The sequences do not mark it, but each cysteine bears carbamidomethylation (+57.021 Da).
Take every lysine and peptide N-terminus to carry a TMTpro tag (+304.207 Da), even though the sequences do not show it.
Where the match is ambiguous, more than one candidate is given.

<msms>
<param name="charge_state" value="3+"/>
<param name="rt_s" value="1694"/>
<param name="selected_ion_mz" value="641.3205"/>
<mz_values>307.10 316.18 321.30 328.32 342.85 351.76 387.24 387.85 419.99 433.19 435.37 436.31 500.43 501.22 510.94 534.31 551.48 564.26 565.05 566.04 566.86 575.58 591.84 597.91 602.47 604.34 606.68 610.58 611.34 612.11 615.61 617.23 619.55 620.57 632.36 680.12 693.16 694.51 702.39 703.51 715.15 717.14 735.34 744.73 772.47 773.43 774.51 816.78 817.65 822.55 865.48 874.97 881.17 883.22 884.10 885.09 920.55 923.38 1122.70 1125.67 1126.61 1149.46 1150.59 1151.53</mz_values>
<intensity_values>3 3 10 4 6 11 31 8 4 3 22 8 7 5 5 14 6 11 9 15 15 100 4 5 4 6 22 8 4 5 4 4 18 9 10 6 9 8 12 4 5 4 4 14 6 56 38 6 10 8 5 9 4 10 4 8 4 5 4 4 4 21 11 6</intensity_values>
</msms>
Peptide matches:
* QTPAAPETEEEPYR, 99%
Mods: only the fixed ones
Elemental formula: C77[13C]7H129N19[15N]2O30
Matched intensity: 49%
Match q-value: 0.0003
Source protein: Metaxin-1 (Mtx1, P47802)
Residues: 254-267
Order not shown by the fragments: P3-A4, P6-E7, P12-R14
Marked peaks: 351.76 -> b4++; 387.24 -> b5++; 433.19 -> b1+; 435.37 -> y3+; 436.31 -> y3+ iso1; 500.43 -> b7++; 534.31 -> b2+; 564.26 -> y4+; 575.58 -> y9++; 693.16 -> y5+; 702.39 -> b4+; 703.51 -> b4+ iso1; 735.34 -> b11-H2O++; 773.43 -> b5+; 822.55 -> y6+; 923.38 -> y7+; 1149.46 -> y9+; 1150.59 -> y9+ iso1

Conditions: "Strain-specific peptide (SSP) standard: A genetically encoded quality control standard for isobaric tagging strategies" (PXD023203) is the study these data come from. This sample is of Mus musculus origin. Sample details: material: liver; mixed channels: liver from 8 mouse strains (129S1/SvImJ, A/J, C57BL/6J, CAST/EiJ, NOD/ShiLtJ, NZO/HlLtJ, PWK/PhJ, WSB/EiJ). Enzymatic digestion was performed using trypsin. Acquisition details: instrument Orbitrap Eclipse, fragmentation CID. Low-resolution MS/MS; allow 0.5 m/z on fragment masses.